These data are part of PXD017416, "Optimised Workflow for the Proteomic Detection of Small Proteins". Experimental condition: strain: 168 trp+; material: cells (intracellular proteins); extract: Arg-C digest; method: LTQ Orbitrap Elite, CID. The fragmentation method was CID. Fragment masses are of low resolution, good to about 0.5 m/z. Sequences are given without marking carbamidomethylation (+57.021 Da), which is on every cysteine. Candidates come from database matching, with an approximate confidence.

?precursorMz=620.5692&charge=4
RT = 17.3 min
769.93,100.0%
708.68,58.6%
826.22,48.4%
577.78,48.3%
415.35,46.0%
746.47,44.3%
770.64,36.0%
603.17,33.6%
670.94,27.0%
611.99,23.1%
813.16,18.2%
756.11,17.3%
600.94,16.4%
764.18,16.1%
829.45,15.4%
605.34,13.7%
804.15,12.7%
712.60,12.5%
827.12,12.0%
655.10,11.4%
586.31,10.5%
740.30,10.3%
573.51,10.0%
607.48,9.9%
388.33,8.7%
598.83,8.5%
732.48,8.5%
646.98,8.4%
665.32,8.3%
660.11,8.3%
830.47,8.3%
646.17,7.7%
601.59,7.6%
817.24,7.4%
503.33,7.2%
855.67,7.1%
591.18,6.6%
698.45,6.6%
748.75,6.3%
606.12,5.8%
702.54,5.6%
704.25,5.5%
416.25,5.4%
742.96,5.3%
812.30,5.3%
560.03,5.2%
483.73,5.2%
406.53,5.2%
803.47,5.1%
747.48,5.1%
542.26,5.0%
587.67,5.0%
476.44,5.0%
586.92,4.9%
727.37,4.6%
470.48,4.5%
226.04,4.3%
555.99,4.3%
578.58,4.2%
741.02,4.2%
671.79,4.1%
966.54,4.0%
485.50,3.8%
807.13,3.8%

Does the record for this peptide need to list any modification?
No, nothing to report.

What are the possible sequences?
ATALLKEKNSDQTIHPNDDVNR (0.99)

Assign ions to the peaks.
769.93 = y(20)³⁺, 708.68 = y(18)³⁺, 826.22 = b(15)²⁺, 415.35 = y(7)²⁺, 746.47 = y(19)³⁺, 670.94 = y(17)³⁺, 813.16 = y(14)²⁺, 756.11 = y(13)²⁺, 829.45 = y(7), 712.60 = y(12)²⁺, 655.10 = y(11)²⁺, 586.31 = b(11)²⁺, 388.33 = y(3), 732.48 = y(6), 830.47 = y(7) 13C, 503.33 = y(4), 855.67 = b(8), 727.37 = b(7), 470.48 = b(5), 226.04 = b(3)-H2O, 966.54 = y(8)

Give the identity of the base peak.
The identity of the m/z 769.93 peak is y(20)³⁺: the last 20 residues (ALLKEKNSDQTIHPNDDVNR), charge 3+.

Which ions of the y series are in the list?
y3, y4, y6, y7, y8, y11, y12, y13, y14, y17, y18, y19 and y20.